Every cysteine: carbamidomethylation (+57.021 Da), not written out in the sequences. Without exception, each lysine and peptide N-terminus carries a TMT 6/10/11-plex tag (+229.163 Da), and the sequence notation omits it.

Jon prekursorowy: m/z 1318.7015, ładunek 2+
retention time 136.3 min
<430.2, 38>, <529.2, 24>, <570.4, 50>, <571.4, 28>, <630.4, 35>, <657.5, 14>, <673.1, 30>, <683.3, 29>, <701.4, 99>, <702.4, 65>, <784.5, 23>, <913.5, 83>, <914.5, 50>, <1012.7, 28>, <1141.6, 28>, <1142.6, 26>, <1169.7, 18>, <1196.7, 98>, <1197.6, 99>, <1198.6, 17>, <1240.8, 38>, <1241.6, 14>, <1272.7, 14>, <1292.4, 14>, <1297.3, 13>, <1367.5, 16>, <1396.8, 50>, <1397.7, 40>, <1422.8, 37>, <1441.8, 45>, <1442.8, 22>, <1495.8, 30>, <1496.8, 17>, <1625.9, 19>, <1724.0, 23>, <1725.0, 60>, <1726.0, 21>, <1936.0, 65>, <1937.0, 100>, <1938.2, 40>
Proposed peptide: AEVTAPDVEVSLPSVEVDVQAPR, 99%
Calculated monoisotopic mass: 2635.3908 Da; Precursor error: -0.9 ppm; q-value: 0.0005; Protein's organism: Homo sapiens
Peak labels:
| m/z | ion |
|---|---|
| 430.2 | b2 |
| 529.2 | b3 |
| 570.4 | y5 |
| 630.4 | b4 |
| 683.3 | b5-H2O |
| 701.4 | b5 |
| 784.5 | y7 |
| 913.5 | y8 or b7 |
| 1012.7 | y9 or b8 |
| 1141.6 | b9 |
| 1196.7 | y11 |
| 1240.8 | b10 |
| 1241.6 | b10 M+1 |
| 1396.8 | y13 |
| 1397.7 | y13 M+1 |
| 1422.8 | b12-H2O |
| 1495.8 | y14 |
| 1496.8 | y14 M+1 |
| 1724.0 | y16 or b15 |
| 1936.0 | y18 |

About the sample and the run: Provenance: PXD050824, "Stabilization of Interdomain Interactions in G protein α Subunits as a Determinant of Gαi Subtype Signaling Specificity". The analysed material came from Homo sapiens. The digestion used trypsin. Instrument: Orbitrap Fusion, CID. MS2 resolution: low (0.5 m/z tolerance).